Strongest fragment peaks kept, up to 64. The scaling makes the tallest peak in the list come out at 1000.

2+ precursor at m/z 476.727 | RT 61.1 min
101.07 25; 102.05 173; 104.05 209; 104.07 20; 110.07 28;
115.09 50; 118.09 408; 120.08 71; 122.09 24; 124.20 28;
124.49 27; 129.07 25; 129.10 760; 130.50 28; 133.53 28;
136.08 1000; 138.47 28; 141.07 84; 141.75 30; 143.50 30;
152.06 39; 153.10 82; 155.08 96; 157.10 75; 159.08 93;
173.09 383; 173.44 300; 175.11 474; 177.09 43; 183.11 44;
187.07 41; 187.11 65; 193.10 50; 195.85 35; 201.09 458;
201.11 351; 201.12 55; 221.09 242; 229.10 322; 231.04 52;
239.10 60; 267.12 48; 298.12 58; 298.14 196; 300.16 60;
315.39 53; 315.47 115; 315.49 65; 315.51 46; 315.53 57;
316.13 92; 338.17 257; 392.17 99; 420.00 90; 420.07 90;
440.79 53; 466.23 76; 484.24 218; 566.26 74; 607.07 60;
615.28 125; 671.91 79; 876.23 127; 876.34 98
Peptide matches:
1. AEVSPMYGV (99%)
Modifications: none | Molecular formula: C42H65N9O14S | Calculated mass: 951.4372 Da | Explained intensity: 61% | Backbone bonds with an ion: 7 of 8 | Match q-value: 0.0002 | Precursor neutral mass: 951.439 Da | Residues whose order the peaks leave open: A1-E2
Fragment assignments: 102.05 is imm. E | 104.05 is imm. M | 118.09 is y1 | 136.08 is imm. Y | 157.10 is y2-H2O | 173.09 is a2 | 175.11 is y2 | 187.11 is internal VS | 193.10 is internal YG-CO | 201.09 is b2 | 201.11 is internal PM-CO | 221.09 is internal YG | 229.10 is internal PM | 298.12 is internal SPM-H2O | 300.16 is b3 | 316.13 is internal SPM | 338.17 is y3 | 392.17 is internal PMY | 466.23 is b5-H2O | 484.24 is b5 | 566.26 is y5 | 615.28 is b6

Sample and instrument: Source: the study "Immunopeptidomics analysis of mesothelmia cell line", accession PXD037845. Species sampled: Homo sapiens. HLA class I immunopeptidome of a patient-derived epithelioid mesothelioma cell line, explored to find candidate tumor antigens (cancer testis antigens, endogenous retrovirus-derived and modified peptides) for vaccines. HLA-I peptides were immunoprecipitated from one cell line and fractionated into 10 pooled RP-HPLC fractions, each analysed by LC-MS/MS. No protease was used to prepare these peptides. MS used: Orbitrap Fusion.